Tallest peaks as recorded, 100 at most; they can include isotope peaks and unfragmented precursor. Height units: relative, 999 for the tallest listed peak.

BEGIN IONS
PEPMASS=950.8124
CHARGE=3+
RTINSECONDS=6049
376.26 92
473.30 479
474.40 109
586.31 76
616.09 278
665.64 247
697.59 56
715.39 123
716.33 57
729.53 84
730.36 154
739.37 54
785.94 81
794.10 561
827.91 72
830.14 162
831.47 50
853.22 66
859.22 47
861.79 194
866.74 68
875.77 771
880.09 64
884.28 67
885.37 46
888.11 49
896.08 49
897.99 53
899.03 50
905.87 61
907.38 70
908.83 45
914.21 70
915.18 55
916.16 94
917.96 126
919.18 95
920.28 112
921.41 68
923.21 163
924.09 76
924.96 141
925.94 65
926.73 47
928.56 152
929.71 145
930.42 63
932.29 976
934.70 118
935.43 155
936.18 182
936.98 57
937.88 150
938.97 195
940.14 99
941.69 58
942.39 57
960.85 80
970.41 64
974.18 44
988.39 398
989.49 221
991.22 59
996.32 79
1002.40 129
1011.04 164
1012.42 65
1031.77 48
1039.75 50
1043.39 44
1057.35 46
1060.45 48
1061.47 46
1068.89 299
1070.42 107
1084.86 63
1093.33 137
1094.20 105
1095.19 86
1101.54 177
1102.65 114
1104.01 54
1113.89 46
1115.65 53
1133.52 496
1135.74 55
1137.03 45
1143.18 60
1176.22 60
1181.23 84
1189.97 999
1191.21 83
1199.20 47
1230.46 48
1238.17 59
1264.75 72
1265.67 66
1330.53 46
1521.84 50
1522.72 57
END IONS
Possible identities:
1. (tmt)-MGC(cam)WSIEHVEQYLGTDELPK(tmt): almost certain
Chemical formula: C121[13C]8H198N28[15N]2O38S2; Mass error: +0.7 ppm; Share of listed intensity explained: 49%; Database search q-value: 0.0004; Protein match: E3 ubiquitin-protein ligase HECTD1 (Hectd1, Q69ZR2); Species: Mus musculus; Observed mass: 2849.415 Da
Peak assignments:
mz,ion
376.26,y(1)
473.30,y(2)
474.40,y(2) 13C
586.31,y(3)
665.64,b(9)++
715.39,y(4)
716.33,y(4) 13C
729.53,b(10)++
794.10,b(11)++
875.77,b(12)++
932.29,b(13)++
970.41,y(7)-H2O
988.39,y(7)
989.49,y(7) 13C
1002.40,b(15)-NH3++ or b(15)-H2O++
1011.04,b(15)++
1068.89,b(16)++
1093.33,b(7)
1094.20,b(7) 13C
1101.54,y(8)
1102.65,y(8) 13C
1137.03,y(17)++
1189.97,b(18)++
1230.46,b(8)

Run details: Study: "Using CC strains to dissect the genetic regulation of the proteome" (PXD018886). The material is from Mus musculus. The sample: material: liver; strain: Collaborative Cross inbred strains (mixed); mixed: 10 Collaborative Cross mice of both sexes plus pooled reference channel. Protease used: trypsin. Spectra from Orbitrap Fusion Lumos, fragmentation method CID. Low-resolution MS/MS; allow 0.5 m/z on fragment masses.